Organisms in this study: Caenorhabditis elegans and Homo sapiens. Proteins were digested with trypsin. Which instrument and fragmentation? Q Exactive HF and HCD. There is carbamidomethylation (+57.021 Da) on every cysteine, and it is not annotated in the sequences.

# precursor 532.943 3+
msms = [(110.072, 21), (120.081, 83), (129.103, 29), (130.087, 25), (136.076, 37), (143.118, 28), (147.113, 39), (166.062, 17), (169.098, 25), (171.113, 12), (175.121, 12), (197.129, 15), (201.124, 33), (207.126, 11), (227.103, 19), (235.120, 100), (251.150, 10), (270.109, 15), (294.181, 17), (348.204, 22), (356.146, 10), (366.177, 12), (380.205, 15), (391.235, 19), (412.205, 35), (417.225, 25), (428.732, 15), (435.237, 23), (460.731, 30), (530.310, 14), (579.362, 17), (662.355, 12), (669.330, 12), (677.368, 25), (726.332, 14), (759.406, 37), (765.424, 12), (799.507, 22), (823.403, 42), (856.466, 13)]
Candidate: PHISIEPPGDLM(ox)FK [uncertain] / PHISIEPP(ox)GDLMFK [outside chance]
From protein: Major sperm protein (CELE_F36H12.3, O76719) | Species: Caenorhabditis elegans
Annotation under the best match:
- y1, 147.113
- y2, 294.181
- y5, 669.330
- y7, 823.403
- y7²⁺, 412.205
- y8²⁺, 460.731
- b2, 235.120
- b3, 348.204
- b4, 435.237
- b6, 677.368
- y1-H2O, 129.103
- y1-NH3, 130.087
- y6-CH4SO, 662.355
- y7-CH4SO, 759.406
- y7-CH4SO²⁺, 380.205
- y8-CH4SO²⁺, 428.732
- b4-H2O, 417.225
- b5-H2O, 530.310
- a2, 207.126
- IS internal, 201.124
- EP internal, 227.103
- HI internal, 251.150
- PGD internal, 270.109
- immonium H, 110.072
- immonium F, 120.081